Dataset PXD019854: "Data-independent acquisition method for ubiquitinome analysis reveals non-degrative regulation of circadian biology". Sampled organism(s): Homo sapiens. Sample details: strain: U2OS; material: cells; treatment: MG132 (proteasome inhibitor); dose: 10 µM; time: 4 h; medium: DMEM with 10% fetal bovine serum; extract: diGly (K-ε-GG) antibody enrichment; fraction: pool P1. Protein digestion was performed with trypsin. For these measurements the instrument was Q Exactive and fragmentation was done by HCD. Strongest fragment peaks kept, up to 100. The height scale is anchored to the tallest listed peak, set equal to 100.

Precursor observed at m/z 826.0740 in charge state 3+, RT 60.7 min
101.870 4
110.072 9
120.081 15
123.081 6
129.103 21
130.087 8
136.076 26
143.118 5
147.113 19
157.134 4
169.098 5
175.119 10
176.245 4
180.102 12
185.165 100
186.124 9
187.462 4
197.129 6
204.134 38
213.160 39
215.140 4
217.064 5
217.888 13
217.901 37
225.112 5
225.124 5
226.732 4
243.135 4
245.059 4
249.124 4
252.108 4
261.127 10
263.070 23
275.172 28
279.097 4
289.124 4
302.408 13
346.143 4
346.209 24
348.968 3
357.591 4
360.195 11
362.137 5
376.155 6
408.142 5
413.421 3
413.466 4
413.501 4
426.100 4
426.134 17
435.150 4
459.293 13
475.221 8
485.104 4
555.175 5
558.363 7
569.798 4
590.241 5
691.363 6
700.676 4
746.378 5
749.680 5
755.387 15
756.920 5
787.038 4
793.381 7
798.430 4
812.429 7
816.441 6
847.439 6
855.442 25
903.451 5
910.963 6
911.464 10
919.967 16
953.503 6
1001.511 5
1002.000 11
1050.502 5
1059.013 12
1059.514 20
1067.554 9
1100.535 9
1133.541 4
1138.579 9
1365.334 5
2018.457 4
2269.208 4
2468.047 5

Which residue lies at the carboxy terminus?
K, lysine.

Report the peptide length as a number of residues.
Number of residues: 21.

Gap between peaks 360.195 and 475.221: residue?
Delta = 115.026; match: aspartate (D) (residue mass 115.027).

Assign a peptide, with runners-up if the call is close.
VIM[Oxidation]DYESLEK[GG]ANHEEVLAAGK [99%]

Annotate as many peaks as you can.
185.165,a2
213.160,b2
204.134,y2
275.172,y3
136.076,Y immonium
855.442,y15^2
346.209,y4
263.070,internal M[Oxidation]D
129.103,y1-18
1059.514,y18^2 iso1
147.113,y1
426.134,internal M[Oxidation]DY
919.967,y16^2
755.387,y13^2
459.293,y5
1059.013,y18^2
360.195,b3
261.127,internal IM[Oxidation]
911.464,y16-18^2 iso1
1138.579,y11
186.124,y2-18
110.072,H immonium
1067.554,y10
130.087,y1-17
475.221,b4
558.363,y6
376.155,internal IM[Oxidation]D
910.963,y16-18^2
816.441,y8
953.503,y9
225.124,internal LE-18
555.175,internal M[Oxidation]DYE
746.378,y13-18^2
408.142,internal DYE
903.451,b8-64
252.108,internal NH
279.097,internal DY
569.798,y11^2
798.430,y8-18
243.135,internal LE
215.140,internal LE-28